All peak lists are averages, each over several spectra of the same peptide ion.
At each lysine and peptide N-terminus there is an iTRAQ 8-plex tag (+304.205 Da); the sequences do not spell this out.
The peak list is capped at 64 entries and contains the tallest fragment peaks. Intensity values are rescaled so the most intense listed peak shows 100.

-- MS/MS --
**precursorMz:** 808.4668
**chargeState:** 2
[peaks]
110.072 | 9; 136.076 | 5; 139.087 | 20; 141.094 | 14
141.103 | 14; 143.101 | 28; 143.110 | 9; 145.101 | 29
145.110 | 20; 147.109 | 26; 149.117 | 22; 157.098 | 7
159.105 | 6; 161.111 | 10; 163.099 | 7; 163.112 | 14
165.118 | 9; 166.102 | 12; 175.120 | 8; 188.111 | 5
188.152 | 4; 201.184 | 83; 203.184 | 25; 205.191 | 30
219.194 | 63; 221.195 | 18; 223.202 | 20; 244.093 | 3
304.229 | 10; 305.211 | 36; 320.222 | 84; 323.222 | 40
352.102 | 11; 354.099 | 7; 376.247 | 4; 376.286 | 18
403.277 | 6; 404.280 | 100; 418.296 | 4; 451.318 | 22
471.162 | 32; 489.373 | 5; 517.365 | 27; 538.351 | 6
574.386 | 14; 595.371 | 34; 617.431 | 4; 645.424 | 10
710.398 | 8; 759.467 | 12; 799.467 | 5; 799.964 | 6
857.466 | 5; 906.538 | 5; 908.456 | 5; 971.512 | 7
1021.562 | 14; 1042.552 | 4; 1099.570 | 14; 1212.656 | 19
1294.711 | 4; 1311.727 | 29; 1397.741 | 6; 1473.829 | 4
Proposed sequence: VLGANFDGSK
Conf.: firm, 99%
Modified residues: only the fixed ones | Share of listed intensity explained: 33%
Peak assignments: 305.211 intact tag, 376.286 a1+, 404.280 b1+, 451.318 y1+, 489.373 a2+, 517.365 b2+, 538.351 y2+, 574.386 b3+, 595.371 y3+, 617.431 a4+, 645.424 b4+, 710.398 y4+, 759.467 b5+, 799.467 prec-H2O++, 799.964 prec-H2O++ isotope, 857.466 y5+, 906.538 b6+, 971.512 y6+, 1021.562 b7+, 1042.552 y7+, 1099.570 y8+, 1212.656 y9+

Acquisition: Origin (species): Escherichia coli. Acquired with HCD fragmentation.